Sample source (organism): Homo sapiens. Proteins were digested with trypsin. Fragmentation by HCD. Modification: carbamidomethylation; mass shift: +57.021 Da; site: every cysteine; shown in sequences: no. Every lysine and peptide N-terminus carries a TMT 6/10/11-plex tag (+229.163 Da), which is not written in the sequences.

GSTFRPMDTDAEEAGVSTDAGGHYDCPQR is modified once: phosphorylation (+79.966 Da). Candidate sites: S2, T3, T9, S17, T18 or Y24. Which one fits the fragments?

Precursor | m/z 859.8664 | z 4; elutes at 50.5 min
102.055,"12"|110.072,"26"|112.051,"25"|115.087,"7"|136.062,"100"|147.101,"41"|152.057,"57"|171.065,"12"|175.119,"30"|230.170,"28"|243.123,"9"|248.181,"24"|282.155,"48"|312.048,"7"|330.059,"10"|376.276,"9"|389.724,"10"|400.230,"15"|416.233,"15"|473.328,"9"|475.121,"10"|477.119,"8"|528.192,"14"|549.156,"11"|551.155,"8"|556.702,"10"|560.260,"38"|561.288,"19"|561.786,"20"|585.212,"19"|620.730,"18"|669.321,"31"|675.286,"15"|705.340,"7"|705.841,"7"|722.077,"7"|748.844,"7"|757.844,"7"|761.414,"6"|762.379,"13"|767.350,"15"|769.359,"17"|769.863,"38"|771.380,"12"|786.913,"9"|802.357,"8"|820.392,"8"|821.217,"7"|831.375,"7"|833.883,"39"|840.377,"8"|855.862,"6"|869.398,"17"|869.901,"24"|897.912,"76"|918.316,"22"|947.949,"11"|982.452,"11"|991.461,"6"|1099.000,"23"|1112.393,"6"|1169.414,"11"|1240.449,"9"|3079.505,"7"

site: Y24 | peptide: GSTFRPMDTDAEEAGVSTDAGGHY(ph)DCPQR. It is Y24, and not T18, that fits y(9)^2 at 585.212, y(6) at 918.316 and b(19)^2 at 1099.000. On the basis of y(9)^2 at 585.212, y(6) at 918.316 and b(19)^2 at 1099.000, the site that fits is Y24, not S17. The fragment evidence, b(10)^2 at 669.321, b(13)^2 at 833.883 and b(15)^2 at 897.912, agrees with Y24 but not with T9.

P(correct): 99%
Identified fragments: immonium E 102.06, immonium H 110.07, y(1) 175.12, tag ion 230.17, b(5)^2 389.72, y(3) 400.23, y(7)^2 528.19, y(8)^2 556.70, y(4) 560.26, b(8)^2 561.29, b(8)^2 isotope 561.79, y(9)^2 585.21, y(10)^2 620.73, b(10)^2 669.32, y(5) 675.29, b(5)-NH3 761.41, b(12)^2 769.36, b(13)^2 833.88, b(23)^3 840.38, b(14)^2 869.40, b(14)^2 isotope 869.90, b(15)^2 897.91, y(6) 918.32, b(17)-NH3^2 982.45, b(19)^2 1099.00, y(8) 1112.39, y(9) 1169.41, y(10) 1240.45